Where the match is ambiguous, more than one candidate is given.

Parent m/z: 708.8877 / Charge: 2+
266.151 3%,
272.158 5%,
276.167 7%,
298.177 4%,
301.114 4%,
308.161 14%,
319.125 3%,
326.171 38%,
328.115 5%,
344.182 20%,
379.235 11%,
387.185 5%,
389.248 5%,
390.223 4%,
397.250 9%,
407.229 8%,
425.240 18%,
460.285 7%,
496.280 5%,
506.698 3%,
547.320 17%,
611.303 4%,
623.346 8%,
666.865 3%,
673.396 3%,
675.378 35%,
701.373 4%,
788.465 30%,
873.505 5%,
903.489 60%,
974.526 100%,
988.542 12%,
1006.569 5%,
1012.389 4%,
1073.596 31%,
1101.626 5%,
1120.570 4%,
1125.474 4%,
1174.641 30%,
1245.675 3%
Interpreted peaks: 276.167 y2 +TR, 389.248 y3 +L, 460.285 y4 +A, 547.320 y5 +S, 675.378 y6 +Q, 788.465 y7 +I, 903.489 y8 +D, 974.526 y9 +A, 1073.596 y10 +V, 1174.641 y11 +T, 344.182 b3 +ELT, 326.171 b3-H2O, 425.240 b4-H2O, 496.280 b5-H2O, 611.303 b6-H2O, 272.158 internal-TVA, 387.185 internal-TVAD
Interpretation: ELTVADIQSALTR [99%]
Mods: none | Precursor error: -0.8 ppm | Backbone bonds with an ion: 10 of 12 | Protein: Replication-associated recombination protein A (MXAN_2846, Q1D8G6) | Species: Myxococcus xanthus | Neutral mass: 1415.761 Da

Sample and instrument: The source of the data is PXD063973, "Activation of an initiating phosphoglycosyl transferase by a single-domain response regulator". Taxonomy: Myxococcus xanthus DK 1622. The protein sample was treated with trypsin for digestion. Run on Orbitrap Exploris 480, fragmented with HCD.